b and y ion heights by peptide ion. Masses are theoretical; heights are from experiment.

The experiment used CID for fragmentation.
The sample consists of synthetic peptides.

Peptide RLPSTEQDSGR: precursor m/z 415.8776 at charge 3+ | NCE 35
232.140	6	y2
270.192	10	b2
278.166	3	b5++
281.633	55	y5++
319.172	29	y3
342.687	74	b6++
346.154	16	y6++
396.678	6	y7++
406.717	48	b7++
434.199	74	y4
454.277	10	b4
464.230	29	b8++
488.720	3	y9++
507.746	13	b9++
545.262	10	y10++
555.325	26	b5
562.258	100	y5
684.367	35	b6
691.301	3	y6

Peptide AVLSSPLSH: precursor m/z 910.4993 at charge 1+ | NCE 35
284.197	1	b3
356.193	3	y3
371.229	2	b4
453.246	100	y4
458.261	4	b5
540.278	22	y5
555.314	5	b6
627.310	25	y6
668.398	9	b7
740.394	33	y7
755.430	15	b8
839.462	3	y8

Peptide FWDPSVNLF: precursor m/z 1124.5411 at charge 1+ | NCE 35
449.182	3	b3
546.235	2	b4
633.267	2	b5
676.366	57	y6
732.335	37	b6
791.393	20	y7
846.378	18	b7
959.462	100	b8
977.473	1	y8

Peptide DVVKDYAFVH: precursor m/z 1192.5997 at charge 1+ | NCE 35
402.214	1	y3
442.266	2	b4
473.251	2	y4
557.293	9	b5
636.314	13	y5
720.356	7	b6
751.341	10	y6
791.393	11	b7
879.436	6	y7
938.462	22	b8
978.504	4	y8
1037.530	100	b9
1077.573	14	y9

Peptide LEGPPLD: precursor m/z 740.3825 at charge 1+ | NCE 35
344.182	16	y3
397.208	3	b4
441.234	68	y4
494.261	5	b5
498.256	100	y5
607.345	58	b6
627.298	7	y6

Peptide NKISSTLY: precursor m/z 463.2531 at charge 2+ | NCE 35
182.081	49	y1
243.145	12	b2
295.165	9	y2
356.229	11	b3
372.716	34	b7++
396.213	4	y3
406.232	2	y7++
443.261	21	b4
483.245	17	y4
530.293	4	b5
570.277	11	y5
631.341	12	b6
683.361	24	y6
744.425	100	b7
811.456	1	y7

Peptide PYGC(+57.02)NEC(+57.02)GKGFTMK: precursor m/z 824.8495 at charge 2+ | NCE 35
261.123	8	b2
278.153	14	y2
318.145	8	b3
379.201	20	y3
464.723	3	y8++
478.175	13	b4
526.269	18	y4
529.244	5	y9++
533.708	5	b9++
562.218	11	b10++
583.291	72	y5
586.265	8	y10++
592.218	15	b5
635.753	9	b11++
666.281	8	y11++
686.276	24	b12++
694.791	100	y12++
711.386	30	y6
721.261	30	b6
751.797	19	b13++
768.407	84	y7
776.323	91	y13++
881.292	15	b7
928.438	59	y8
938.313	11	b8
1057.480	16	y9
1066.408	51	b9
1123.430	13	b10
1171.523	33	y10
1270.498	30	b11
1331.554	6	y11
1371.546	20	b12
1388.576	52	y12
1502.586	10	b13
1551.639	4	y13

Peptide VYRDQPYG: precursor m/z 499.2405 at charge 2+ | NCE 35
239.103	3	y2
263.139	2	b2
331.666	1	b5++
336.155	37	y3
380.193	29	b6++
419.240	3	b3
461.725	100	b7++
464.214	3	y4
534.267	6	b4
662.326	54	b5
735.342	8	y6
759.378	2	b6
898.405	2	y7

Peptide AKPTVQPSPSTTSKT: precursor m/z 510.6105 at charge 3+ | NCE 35
200.139	19	b2
248.160	1	y2
313.187	48	b6++
335.193	2	y3
361.190	58	y7++
398.240	2	b4
405.229	73	b8++
436.240	5	y4
453.232	65	y9++
453.756	32	b9++
497.308	20	b5
537.288	4	y5
547.796	3	b11++
598.320	2	b12++
624.320	4	y6
625.367	43	b6
641.836	4	b13++
665.846	80	y13++
705.883	29	b14++
721.373	100	y7
722.420	33	b7
808.405	3	y8
809.452	21	b8
905.457	44	y9
906.504	20	b9